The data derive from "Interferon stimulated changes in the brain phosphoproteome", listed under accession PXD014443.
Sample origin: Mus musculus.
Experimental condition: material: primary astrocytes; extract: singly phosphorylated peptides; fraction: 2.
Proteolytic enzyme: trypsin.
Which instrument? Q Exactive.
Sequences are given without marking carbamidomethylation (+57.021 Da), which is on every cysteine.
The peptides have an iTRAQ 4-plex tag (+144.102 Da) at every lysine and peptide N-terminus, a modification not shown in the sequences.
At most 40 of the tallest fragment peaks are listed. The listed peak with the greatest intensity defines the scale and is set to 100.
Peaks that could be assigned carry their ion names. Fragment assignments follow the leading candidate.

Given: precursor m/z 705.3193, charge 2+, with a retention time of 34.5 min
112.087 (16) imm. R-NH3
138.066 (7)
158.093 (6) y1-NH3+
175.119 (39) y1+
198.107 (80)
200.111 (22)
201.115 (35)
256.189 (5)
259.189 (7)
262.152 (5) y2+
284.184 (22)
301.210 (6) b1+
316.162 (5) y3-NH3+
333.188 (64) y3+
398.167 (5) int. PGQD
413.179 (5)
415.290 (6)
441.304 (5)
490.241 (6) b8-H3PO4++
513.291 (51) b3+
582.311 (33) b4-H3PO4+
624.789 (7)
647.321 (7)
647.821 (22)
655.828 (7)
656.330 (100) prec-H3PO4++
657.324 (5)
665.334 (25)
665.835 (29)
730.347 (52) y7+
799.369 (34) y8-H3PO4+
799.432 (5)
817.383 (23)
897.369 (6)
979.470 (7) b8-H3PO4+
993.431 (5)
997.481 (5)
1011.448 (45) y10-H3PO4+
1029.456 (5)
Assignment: RPDS[Phospho]PGQDASR (prob. 99%)
Monoisotopic mass: 1408.6218 Da
Precursor mass error: +1.6 ppm
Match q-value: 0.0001
Measured neutral mass: 1408.624 Da
Order not shown by the fragments: P2-D3, P5-D8